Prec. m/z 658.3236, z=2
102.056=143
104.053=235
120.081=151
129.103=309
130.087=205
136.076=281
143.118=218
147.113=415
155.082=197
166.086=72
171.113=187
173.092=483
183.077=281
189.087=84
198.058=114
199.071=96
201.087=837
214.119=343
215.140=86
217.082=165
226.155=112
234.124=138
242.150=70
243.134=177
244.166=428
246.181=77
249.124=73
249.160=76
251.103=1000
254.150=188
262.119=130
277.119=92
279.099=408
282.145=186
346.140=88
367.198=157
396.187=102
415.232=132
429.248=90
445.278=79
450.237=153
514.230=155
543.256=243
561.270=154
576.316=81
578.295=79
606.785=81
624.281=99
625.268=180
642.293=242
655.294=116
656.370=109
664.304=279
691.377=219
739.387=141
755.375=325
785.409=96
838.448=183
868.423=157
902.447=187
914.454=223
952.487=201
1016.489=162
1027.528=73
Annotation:
102.056	a1
104.053	immonium M
120.081	immonium F
129.103	y1-H2O
130.087	y1-NH3
136.076	immonium Y
147.113	y1
173.092	a2
183.077	b2-H2O
201.087	b2
214.119	internal-VN
234.124	internal-NF-CO
242.150	internal-IQ
262.119	internal-NF
282.145	b3-H2O
367.198	y3
396.187	b4-H2O
450.237	y4-CH4SO
514.230	y4
543.256	b5-H2O
561.270	b5
578.295	y5-CH4SO
625.268	y5-NH3
642.293	y5
691.377	y6-CH4SO
755.375	y6
838.448	y7-CH4SO
902.447	y7
952.487	y8-CH4SO
1016.489	y8
Candidates, best first:
- EAVNFIQM[+15.9949]GYK (confidence 99%)
Modified residues: oxidation on M8
Monoisotopic mass: 1314.6278 Da
Matched intensity: 55%
Bonds covered: 8 of 10
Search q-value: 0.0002
Protein match: LOW QUALITY PROTEIN: complement C3 (LOC106586139, A0A1S3PMF1)
Position in protein: 1030-1040
Measured neutral mass: 1314.633 Da
Order taken from the database: E1-A2, G9-Y10
Probably mixed in: VAMM[+15.9949]EYMAQVK (2+), giving b2 171.113, y2 246.181, y4 445.278, y5 576.316, y6 739.387, y7 868.423

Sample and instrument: Source organism: Salmo salar. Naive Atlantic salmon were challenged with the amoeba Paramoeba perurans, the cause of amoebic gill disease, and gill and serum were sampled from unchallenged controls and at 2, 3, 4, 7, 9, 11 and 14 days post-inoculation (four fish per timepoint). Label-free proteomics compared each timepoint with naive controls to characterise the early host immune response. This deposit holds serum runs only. The sample: material: blood serum. Cleaved with trypsin. Mass spectrometer Q Exactive, fragmentation HCD.